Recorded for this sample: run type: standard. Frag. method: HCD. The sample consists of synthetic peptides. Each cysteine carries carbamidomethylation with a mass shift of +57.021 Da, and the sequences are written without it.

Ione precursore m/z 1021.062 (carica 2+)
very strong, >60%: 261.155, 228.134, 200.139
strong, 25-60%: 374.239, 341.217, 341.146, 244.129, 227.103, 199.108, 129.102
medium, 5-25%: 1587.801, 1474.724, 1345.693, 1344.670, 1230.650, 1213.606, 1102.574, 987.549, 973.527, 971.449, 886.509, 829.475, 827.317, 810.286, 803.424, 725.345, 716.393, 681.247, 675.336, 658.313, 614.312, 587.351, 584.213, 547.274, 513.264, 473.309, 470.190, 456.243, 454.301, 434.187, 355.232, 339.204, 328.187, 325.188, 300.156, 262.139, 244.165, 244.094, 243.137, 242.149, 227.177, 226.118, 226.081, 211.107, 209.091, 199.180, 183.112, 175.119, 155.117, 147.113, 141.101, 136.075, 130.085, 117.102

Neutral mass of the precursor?
The value is 2040.109 Da, the product of (m/z − 1.00728) and 2.

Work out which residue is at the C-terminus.
That is lysine (K).

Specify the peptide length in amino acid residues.
Peptide length = 18 residues.

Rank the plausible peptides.
VQLLIEDKEGIKQLGDDK
Chance of being right: 0.99
Alternatives: n/a

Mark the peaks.
147.113 y1; 262.139 y2; 434.187 y4; 547.274 y5; 675.336 y6; 803.424 y7; 973.527 y9; 1102.574 y10; 1230.650 y11; 1345.693 y12; 1474.724 y13; 1587.801 y14; 228.134 b2; 341.217 b3; 454.301 b4; 129.102 y1-18; 130.085 y1-17; 244.129 y2-18; 658.313 y6-17; 211.107 b2-17; 200.139 a2; 300.156 int. EGI; 355.232 int. QLL
Apparently also in the isolation window: NLPENENNETGLENVINK [z=2] - 261.155 y2; 325.188 b3; 374.239 y3; 473.309 y4; 587.351 y5; 716.393 y6; 829.475 y7; 987.549 y9; 1344.670 y12